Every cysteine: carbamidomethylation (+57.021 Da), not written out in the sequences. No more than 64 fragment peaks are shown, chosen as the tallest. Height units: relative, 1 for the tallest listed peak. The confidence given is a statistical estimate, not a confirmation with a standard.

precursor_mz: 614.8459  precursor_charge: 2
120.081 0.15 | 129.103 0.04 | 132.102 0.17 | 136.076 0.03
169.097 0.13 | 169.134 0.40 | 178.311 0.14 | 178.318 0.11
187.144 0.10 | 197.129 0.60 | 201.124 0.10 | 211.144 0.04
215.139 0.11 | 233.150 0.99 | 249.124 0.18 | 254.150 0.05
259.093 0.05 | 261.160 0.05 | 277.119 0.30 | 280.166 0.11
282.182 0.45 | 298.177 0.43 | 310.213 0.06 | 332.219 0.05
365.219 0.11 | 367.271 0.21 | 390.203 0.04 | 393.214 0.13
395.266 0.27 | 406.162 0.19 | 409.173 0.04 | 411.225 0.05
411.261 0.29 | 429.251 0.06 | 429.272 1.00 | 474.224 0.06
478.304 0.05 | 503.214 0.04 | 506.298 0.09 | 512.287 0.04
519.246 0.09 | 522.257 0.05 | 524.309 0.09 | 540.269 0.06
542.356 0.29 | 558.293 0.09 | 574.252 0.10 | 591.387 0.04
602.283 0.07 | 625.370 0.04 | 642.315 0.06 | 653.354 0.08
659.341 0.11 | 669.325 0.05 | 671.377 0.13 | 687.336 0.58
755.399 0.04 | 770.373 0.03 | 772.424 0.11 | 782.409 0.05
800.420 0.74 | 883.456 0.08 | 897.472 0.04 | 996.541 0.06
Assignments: imm F 120.081, y1 132.102, PA internal 169.097, PV-28 internal 169.134, PV internal 197.129, VT internal 201.124, IP internal 211.144, y2-18 215.139, y2 233.150, a2 249.124, EE internal 259.093, b2 277.119, PVT-18 internal 280.166, PAL internal 282.182, PVT internal 298.177, IPV internal 310.213, y3 332.219, PALI internal 395.266, b3 406.162, EPAL internal 411.225, y4-18 411.261, y4 429.272, b4 503.214, y5 542.356, b5 574.252, PALIPV internal 591.387, a6 659.341, b6-18 669.325, b6 687.336, a7 772.424, b7-18 782.409, b7 800.420, b8 897.472, b9 996.541
Sequence: FEEPALIPVTL (99%)
Elemental formula: C59H93N11O17 | Precursor mass error: +1.8 ppm | Bonds covered: 9 of 10 | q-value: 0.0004 | Protein match: Nectin-2 (NECTIN2, Q92692) | Location: 245-255 | Observed mass: 1227.677 Da | Order taken from the database: F1-E2

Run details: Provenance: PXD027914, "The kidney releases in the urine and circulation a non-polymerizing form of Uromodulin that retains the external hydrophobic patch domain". Source organism: Homo sapiens. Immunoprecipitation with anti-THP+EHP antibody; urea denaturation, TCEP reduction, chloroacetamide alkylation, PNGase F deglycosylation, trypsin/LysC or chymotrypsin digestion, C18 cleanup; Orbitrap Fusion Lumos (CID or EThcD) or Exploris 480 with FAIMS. Experimental condition: method: Orbitrap Fusion Lumos, chymotrypsin digest, EThcD. The protease here was chymotrypsin. Fragmentation: HCD.